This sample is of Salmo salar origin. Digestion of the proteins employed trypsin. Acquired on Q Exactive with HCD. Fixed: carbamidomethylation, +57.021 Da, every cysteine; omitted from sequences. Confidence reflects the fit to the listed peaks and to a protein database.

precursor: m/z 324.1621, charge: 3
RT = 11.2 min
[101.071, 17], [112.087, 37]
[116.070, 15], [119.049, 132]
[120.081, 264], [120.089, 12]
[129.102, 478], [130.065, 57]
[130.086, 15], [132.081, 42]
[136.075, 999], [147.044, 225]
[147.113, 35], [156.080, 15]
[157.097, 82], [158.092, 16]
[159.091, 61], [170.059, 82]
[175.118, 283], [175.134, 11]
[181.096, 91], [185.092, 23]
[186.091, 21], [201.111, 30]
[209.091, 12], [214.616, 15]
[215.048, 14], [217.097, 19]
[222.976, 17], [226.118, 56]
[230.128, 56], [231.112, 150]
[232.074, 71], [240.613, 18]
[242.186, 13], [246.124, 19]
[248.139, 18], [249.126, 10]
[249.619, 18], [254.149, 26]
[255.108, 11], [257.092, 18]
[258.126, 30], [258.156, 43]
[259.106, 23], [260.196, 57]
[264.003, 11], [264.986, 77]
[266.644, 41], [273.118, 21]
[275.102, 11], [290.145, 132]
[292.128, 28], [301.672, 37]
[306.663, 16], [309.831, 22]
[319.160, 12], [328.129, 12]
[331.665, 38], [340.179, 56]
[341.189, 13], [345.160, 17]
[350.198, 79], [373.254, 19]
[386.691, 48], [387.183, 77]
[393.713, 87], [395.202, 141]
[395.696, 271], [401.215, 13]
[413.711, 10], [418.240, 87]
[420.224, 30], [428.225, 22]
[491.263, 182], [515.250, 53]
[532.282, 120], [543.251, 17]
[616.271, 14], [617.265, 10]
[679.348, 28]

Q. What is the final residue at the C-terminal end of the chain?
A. R, that is, arginine.

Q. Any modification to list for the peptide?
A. No, none.

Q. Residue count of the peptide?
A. Residues: 7.

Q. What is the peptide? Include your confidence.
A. YQFNKDR, 99%

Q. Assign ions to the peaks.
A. 175.118 y1, 290.145 y2, 418.240 y3, 532.282 y4, 266.644 y4 2+, 679.348 y5, 340.179 y5 2+, 292.128 b2, 158.092 y1-NH3, 273.118 y2-NH3, 401.215 y3-NH3, 201.111 y3-NH3 2+, 515.250 y4-NH3, 331.665 y5-NH3 2+, 395.202 y6-H2O 2+, 395.696 y6-NH3 2+, 275.102 b2-NH3, 101.071 Imm-Q, 112.087 Imm-R-NH3, 120.081 Imm-F, 136.075 Imm-Y

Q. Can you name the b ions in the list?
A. b2.

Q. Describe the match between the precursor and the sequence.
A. Error in ppm: -2.4 (calculated m/z 324.1629).